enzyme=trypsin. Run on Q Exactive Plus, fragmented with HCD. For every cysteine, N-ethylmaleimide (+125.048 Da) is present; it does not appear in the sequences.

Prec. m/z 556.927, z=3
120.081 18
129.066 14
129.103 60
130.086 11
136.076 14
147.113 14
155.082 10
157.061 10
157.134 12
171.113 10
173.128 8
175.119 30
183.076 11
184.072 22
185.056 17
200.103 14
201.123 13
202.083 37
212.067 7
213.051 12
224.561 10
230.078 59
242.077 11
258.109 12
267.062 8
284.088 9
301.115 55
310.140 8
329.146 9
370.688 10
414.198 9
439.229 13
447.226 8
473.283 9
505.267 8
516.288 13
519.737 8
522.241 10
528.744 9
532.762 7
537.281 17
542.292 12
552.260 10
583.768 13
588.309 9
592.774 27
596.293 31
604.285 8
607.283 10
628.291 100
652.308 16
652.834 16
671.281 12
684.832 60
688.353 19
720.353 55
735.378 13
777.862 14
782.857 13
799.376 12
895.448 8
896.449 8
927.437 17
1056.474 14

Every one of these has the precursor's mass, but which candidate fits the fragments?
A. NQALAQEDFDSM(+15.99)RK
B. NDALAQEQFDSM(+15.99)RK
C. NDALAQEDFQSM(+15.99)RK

B; NDALAQEQFDSM(+15.99)RK.

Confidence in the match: confident, 99%
Peak assignments:
ion	m/z
imm(F)	120.081
y1-H2O	129.103
y1-NH3	130.086
y1	147.113
internal AQ	200.103
a2	202.083
b2-H2O	212.067
b2-NH3	213.051
b2	230.078
internal QE	258.109
b3-NH3	284.088
b3	301.115
internal AQE	329.146
b4	414.198
y4-CH4SO	473.283
y8-H2O^2	519.737
y8^2	528.744
y4	537.281
y9-H2O^2	583.768
y5-CH4SO	588.309
y9^2	592.774
y10-CH4SO^2	596.293
y10^2	628.291
y5	652.308
y11-CH4SO^2	652.834
y11^2	684.832
y12-CH4SO^2	688.353
y12^2	720.353
y6-CH4SO	735.378
y13^2	777.862
y6	799.376
y7	927.437
y8	1056.474